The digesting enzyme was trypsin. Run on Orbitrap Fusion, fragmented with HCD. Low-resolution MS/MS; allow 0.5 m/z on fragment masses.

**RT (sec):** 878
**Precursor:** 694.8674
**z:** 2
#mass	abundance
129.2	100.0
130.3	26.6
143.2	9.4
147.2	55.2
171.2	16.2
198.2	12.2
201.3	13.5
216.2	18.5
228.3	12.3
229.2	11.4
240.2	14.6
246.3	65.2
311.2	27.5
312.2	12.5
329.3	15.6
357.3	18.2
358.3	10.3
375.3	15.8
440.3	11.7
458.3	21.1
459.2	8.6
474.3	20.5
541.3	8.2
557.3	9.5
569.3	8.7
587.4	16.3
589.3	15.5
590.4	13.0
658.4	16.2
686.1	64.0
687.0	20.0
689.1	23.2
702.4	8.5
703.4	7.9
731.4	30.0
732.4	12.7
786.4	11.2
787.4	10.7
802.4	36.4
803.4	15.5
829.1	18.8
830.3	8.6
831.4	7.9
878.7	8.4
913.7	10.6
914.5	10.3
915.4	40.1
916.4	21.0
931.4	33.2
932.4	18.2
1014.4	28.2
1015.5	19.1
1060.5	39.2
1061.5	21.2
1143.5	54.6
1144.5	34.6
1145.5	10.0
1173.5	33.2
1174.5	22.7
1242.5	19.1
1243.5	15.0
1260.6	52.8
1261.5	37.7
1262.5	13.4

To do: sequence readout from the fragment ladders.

Neutral mass 1387.720 Da (precursor m/z 694.8674, 2+).

Reading from the C-terminal end, the y series starts at water plus a proton (19.018):
y1 147.2: +128.2 = K/Q
y2 246.3: +99.1 = V
y3 375.3: +129.0 = E
y4 474.3: +99.0 = V
y 731.4: +257.1 = possibly A + W, or E + K/Q, or R + T
y 802.4: +71.0 = A
y 931.4: +129.0 = E
y 1060.5: +129.1 = E
y 1173.5: +113.0 = L/I
y 1260.6: +87.1 = S
Mass difference, last y ion to MH+: 128.1 = K/Q

From the N-terminus, the b series, with one proton (1.007) as its origin:
b2 216.2: +215.2 = possibly K/Q + S, or N + T
b3 329.3: +113.1 = L/I
b 658.4: +329.1 = a gap that this step does not resolve
b 786.4: +128.0 = possibly K/Q, or A + G
b 915.4: +129.0 = E
b 1014.4: +99.0 = V
b 1143.5: +129.1 = E
b 1242.5: +99.0 = V
Whole peptide (MH+, less water) minus the last b ion: 128.2 = K/Q

Result: (K/Q)SLEEA{128.0}EVEV(K/Q), incomplete where a mass is shown. L stands for leucine or isoleucine, which have the same mass.

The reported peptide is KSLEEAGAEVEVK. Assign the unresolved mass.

128.0: GA, 128.059 by calculation
Its calculated mass is 1387.719 Da, and the precursor gives 1387.720.

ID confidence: confident
Ions assigned:
147.2  y1
216.2  b2
246.3  y2
311.2  b3-H2O
329.3  b3
357.3  y3-H2O or y7-H2O++
375.3  y3
440.3  b4-H2O
458.3  b4 or b9++
474.3  y4
569.3  b5-H2O
587.4  b5 or y11++
658.4  b6
686.1  parent-H2O++
731.4  y7
732.4  y7 M+1
786.4  b8
802.4  y8
803.4  y8 M+1
915.4  b9
916.4  b9 M+1
931.4  y9
932.4  y9 M+1
1014.4  b10
1015.5  b10 M+1
1060.5  y10
1061.5  y10 M+1
1143.5  b11
1144.5  b11 M+1
1173.5  y11
1174.5  y11 M+1
1242.5  b12
1260.6  y12
1261.5  y12 M+1